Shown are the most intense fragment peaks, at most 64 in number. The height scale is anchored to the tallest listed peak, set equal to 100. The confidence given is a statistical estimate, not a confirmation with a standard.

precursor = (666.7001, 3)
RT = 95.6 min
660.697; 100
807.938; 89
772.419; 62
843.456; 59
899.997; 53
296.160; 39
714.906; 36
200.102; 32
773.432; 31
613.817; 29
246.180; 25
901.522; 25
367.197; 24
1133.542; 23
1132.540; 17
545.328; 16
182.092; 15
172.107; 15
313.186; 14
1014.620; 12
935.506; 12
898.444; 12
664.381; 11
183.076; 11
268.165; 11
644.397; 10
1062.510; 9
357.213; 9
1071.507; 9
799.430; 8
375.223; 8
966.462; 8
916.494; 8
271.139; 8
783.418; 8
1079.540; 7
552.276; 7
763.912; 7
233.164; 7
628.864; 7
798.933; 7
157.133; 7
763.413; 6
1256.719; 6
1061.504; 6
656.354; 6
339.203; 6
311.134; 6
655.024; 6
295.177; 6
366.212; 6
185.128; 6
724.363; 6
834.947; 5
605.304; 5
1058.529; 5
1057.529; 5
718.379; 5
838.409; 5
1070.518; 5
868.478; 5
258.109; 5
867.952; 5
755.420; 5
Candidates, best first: {"QALAADTANQLKEVGIEVK": "99%"}
Modified residues: none
Elemental formula: C86H148N24O30
Monoisotopic mass: 1997.0793 Da
Precursor error: -0.4 ppm
Intensity explained: 77%
Bond coverage: 13 of 18
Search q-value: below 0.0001
Source protein: ABC transporter substrate-binding protein (WMQ36_12650, A0ABV1D607)
Observed mass: 1997.078 Da
Fragment assignments:
157.133 → AL-CO internal
172.107 → a2
182.092 → b2-H2O
183.076 → b2-NH3
185.128 → AL internal
200.102 → b2
246.180 → y2
258.109 → AAD internal
295.177 → b3-H2O
296.160 → b3-NH3
313.186 → b3
357.213 → y3-H2O
366.212 → b4-H2O
367.197 → b4-NH3
375.223 → y3
545.328 → y5
552.276 → b6-H2O
628.864 → y11^2
644.397 → y6
660.697 → precursor-H2O^3
664.381 → y12^2
714.906 → y13^2
718.379 → b14-H2O^2
724.363 → b8-H2O
763.413 → y14-H2O^2
763.912 → y14-NH3^2
772.419 → y14^2
773.432 → y7
798.933 → y15-H2O^2
799.430 → y15-NH3^2
807.938 → y15^2
834.947 → y16-NH3^2
838.409 → b9-H2O
843.456 → y16^2
867.952 → b17-H2O^2
899.997 → y17^2
966.462 → b10-H2O
1014.620 → y9
1079.540 → b11-H2O
1256.719 → y11
Probable co-eluting peptide: AQAYDSFQFVR (2+, m/z 666.32): b3 271.139, y6 783.418, y7 898.444, y8 1061.504, y9 1132.540

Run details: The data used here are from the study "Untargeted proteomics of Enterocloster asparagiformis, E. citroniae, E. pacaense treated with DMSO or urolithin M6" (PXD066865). Sample details: material: cell lysate; treatment: vehicle (DMSO); time: 4 h. Peptides were generated by digestion with trypsin. For these measurements the instrument was Orbitrap Fusion.